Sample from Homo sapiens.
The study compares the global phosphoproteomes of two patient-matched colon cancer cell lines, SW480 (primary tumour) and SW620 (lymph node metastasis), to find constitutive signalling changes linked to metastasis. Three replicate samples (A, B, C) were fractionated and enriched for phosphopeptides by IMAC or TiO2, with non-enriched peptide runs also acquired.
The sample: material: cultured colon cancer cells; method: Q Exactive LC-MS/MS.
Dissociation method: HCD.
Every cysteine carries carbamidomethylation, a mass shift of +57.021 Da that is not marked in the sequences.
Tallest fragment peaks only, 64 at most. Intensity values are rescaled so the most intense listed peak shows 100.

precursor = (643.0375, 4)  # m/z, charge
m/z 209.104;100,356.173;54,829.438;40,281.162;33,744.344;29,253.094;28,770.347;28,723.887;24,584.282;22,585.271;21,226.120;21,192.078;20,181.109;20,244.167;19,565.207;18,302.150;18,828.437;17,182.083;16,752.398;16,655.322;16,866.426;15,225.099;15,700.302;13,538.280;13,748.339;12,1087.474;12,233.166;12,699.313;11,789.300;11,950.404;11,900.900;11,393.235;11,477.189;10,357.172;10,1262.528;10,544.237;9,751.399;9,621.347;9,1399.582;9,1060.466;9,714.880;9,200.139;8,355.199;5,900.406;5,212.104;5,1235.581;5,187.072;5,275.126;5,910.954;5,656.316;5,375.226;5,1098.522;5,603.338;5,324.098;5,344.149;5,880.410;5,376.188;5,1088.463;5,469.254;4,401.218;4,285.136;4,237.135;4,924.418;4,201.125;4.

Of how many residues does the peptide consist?
Its length is 23 residues.

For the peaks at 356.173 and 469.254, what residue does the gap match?
Gap 113.081: leucine or isoleucine (L/I), residue mass 113.084.

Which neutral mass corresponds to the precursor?
The calculation (m/z − 1.00728) × 4 returns 2568.121 Da.

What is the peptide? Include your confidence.
1. AHFLDADPGFVHSDGTISHHDMY	very high, 99%

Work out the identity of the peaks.
181.109 = a(2), 182.083 = y(1), 209.104 = b(2), 302.150 = int(PGF), 356.173 = b(3), 376.188 = int(FLD), 401.218 = int(PGFV), 469.254 = b(4), 477.189 = int(SHHD), 538.280 = int(PGFVH), 565.207 = y(4), 584.282 = b(5), 655.322 = b(6), 700.302 = y(12)^2+, 770.347 = b(7), 789.300 = y(6), 900.406 = y(16)^2+, 900.900 = y(16)^2+ M+1, 924.418 = b(9), 1060.466 = y(9), 1262.528 = y(11), 1399.582 = y(12)

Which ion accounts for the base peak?
The signal at m/z 209.104 corresponds to b(2), namely the first 2 residues (AH), charge 1+.

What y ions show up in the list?
y1, y4, y6, y9, y11, y12 and y16.